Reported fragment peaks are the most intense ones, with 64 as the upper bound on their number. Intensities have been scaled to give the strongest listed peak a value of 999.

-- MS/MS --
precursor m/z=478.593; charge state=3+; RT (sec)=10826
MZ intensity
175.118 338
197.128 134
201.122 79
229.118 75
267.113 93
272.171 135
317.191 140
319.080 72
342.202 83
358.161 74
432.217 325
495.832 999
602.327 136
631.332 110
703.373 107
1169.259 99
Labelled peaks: 175.118 -> y(1), 317.191 -> y(3), 432.217 -> y(4), 602.327 -> y(6), 703.373 -> y(7), 358.161 -> b(3), 342.202 -> int. LDL
Candidate peptides: {"ELDLLFTGLDAAR": 0.99}
Molecular formula: C64H104N16O21; Cleavages seen: 6 of 12; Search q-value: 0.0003; Observed mass: 1432.757 Da; Stretches of unproven order: E1-D3, L4-F6, G8-L9

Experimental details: Derived from Pseudomonas aeruginosa PAO1. The sample: material: cells; medium: M9 minimal medium; time: 16 h (mid-log phase). Proteolytic enzyme: trypsin. MS instrument: Q Exactive.